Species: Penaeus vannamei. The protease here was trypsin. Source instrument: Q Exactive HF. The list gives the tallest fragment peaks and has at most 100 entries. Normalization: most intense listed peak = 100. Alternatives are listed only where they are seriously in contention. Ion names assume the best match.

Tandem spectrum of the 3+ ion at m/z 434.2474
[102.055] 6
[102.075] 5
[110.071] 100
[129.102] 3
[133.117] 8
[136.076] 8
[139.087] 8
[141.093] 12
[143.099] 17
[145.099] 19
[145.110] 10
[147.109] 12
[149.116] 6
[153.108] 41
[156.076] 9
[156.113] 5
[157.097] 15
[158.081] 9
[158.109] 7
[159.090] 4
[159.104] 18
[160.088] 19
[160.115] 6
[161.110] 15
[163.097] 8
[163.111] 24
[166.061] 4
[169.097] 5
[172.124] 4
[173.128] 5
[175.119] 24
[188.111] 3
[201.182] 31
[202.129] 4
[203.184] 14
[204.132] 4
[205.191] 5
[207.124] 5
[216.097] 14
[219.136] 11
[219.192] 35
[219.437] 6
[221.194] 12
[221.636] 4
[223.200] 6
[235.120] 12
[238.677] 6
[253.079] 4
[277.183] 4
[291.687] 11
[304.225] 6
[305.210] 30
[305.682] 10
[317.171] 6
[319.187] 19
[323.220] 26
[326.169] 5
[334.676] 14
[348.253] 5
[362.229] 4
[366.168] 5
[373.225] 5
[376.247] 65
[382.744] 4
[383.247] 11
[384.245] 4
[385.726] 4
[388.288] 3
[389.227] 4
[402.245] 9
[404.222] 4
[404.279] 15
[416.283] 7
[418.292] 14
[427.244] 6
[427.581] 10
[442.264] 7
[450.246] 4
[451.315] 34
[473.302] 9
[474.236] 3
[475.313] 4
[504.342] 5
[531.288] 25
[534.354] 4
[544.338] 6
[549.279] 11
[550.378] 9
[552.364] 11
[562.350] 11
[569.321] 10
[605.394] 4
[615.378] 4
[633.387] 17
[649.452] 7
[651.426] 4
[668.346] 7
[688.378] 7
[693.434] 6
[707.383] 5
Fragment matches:
175.119	y1+ +R
402.245	y3+ +VQ
531.288	y4+ +E
668.346	y5+ +H
334.676	y5++
418.292	b1+ +(itraq8)-L
475.313	b2+ +G
562.350	b3+ +S
633.387	b4+ +A
385.726	b5++ +H
450.246	b6++ +E
544.338	b3-H2O+
615.378	b4-H2O+
534.354	a3+
605.394	a4+
216.097	internal-GSA
102.055	imm E
110.071	imm H
305.210	whole tag
Peptide matches:
1. (itraq8)-LGSAHEVQR (99%)
PTMs: an iTRAQ 8-plex tag on the N-terminus; Formula: C48[13C]7H93N18[15N]O17; Calculated mass: 1299.7202 Da; Matched intensity: 26%; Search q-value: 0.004; From protein: Spectrin alpha chain (C7M84_018870, A0A3R7LUE4); Position in protein: 1177-1185; Protein's organism: Penaeus vannamei